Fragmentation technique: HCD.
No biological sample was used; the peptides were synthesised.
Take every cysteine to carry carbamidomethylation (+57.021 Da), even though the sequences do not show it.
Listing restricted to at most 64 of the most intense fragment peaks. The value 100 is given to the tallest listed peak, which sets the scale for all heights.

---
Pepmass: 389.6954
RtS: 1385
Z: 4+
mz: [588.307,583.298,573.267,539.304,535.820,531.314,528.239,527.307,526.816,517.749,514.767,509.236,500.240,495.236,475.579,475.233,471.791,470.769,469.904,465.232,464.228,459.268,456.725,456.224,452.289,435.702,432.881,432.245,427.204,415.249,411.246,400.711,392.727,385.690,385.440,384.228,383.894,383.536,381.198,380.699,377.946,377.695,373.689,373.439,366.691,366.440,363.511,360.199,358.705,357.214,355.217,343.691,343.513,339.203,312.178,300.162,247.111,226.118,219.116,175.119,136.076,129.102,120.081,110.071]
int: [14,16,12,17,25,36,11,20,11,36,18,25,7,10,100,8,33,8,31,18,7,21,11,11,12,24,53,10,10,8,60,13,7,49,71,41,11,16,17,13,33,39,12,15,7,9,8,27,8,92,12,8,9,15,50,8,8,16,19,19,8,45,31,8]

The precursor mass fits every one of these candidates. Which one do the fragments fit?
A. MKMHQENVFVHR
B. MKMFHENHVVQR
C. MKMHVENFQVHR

MKMHVENFQVHR (C). The counts of b and y ions that match are 10 for A, 5 for B and 16 for C.

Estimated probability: 99%
Peak identities:
H immonium: 110.071
F immonium: 120.081
y1: 175.119
y2: 312.178
y8^3: 343.513
y5^2: 343.691
prec-NH3^4: 385.440
prec-NH3^4 13C: 385.690
y6^2: 400.711
y3: 411.246
y10^3: 432.881
b7^2: 435.702
y7-H2O^2: 456.224
y7-NH3^2: 456.725
y7^2: 465.232
y11^3: 475.579
b8^2: 509.236
y8^2: 514.767
b4: 528.239
y4: 539.304
b9^2: 573.267
y9^2: 583.298